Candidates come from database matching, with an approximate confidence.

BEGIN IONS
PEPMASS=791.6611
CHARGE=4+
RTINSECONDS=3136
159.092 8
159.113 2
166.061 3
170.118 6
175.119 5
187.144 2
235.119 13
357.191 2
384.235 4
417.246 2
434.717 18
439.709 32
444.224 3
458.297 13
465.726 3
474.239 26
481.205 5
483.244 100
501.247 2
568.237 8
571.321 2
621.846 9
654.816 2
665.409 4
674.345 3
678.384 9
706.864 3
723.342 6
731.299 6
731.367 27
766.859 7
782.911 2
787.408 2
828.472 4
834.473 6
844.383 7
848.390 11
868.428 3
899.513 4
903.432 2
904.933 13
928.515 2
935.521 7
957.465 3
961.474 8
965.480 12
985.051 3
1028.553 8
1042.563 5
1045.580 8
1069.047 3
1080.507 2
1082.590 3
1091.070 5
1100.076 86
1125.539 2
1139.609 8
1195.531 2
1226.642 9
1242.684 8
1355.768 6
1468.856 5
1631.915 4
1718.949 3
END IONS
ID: LNRPLAYAEK[+86.0368]ILYSHLDDPHGQEIER [90%]
PTMs: hydroxyisobutyrylation on K10 | Chemical formula: C141H219N39O44 | Calculated monoisotopic mass: 3162.6098 Da | Error: +1.7 ppm | Neutral mass: 3162.615 Da
Fragment ions:
ion	m/z
y1	175.119
internal-PH	235.119
b3	384.235
y3	417.246
y7(2+)	434.717
y8-H2O(2+)	474.239
internal-HLDD	481.205
y8(2+)	483.244
internal-LYSH	501.247
b10(2+)	621.846
y11(2+)	654.816
b6	665.409
y5	674.345
b11(2+)	678.384
y12(2+)	723.342
y6	731.367
y13(2+)	766.859
prec-NH3(4+)	787.408
b7	828.472
y14(2+)	848.390
y7	868.428
b8	899.513
y15(2+)	904.933
b15(2+)	928.515
y16(2+)	961.474
y8	965.480
b16(2+)	985.051
b9	1028.553
b17(2+)	1042.563
y9	1080.507
b18-H2O(2+)	1091.070
b18(2+)	1100.076
y10	1195.531
b10	1242.684
b11	1355.768
b12	1468.856
b13	1631.915
b14	1718.949

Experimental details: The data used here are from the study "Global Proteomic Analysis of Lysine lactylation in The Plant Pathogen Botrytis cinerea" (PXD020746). Cleavage enzyme: trypsin. MS2 spectra: HCD, acquired on Q Exactive HF.